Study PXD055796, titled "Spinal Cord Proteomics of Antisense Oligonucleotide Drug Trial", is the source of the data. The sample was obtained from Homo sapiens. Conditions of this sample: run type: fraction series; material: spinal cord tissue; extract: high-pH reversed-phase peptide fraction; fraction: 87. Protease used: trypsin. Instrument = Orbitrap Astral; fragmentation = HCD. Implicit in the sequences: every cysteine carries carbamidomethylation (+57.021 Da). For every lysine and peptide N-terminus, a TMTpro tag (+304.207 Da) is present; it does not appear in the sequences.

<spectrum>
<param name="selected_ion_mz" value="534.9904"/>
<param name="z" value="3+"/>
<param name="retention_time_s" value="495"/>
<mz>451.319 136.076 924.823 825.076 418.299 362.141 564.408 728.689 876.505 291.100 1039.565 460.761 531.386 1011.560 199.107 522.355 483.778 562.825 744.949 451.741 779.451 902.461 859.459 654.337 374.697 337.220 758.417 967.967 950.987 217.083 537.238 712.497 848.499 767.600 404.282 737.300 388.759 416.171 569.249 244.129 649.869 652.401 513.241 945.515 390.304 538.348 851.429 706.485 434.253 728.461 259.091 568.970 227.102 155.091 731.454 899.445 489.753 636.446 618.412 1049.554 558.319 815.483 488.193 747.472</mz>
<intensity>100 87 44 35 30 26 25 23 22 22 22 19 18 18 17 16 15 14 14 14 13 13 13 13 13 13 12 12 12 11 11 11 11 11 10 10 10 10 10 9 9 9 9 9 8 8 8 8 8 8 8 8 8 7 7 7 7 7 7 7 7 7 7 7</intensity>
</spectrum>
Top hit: IISEEYIK
Probability correct: 99%
Alternatives: none
PTMs: only the fixed ones
Formula: C62[13C]14H125N11[15N]4O21
Intensity explained: 33%
Backbone bonds with an ion: 7 of 7
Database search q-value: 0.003
Neutral mass: 1601.949 Da
Order not fixed by the main ion series: none
Assignments: 451.32 y1, 564.41 y2, 418.30 b1, 531.39 b2, 618.41 b3, 747.47 b4, 876.51 b5, 1039.57 b6, 390.30 a1, 136.08 imm Y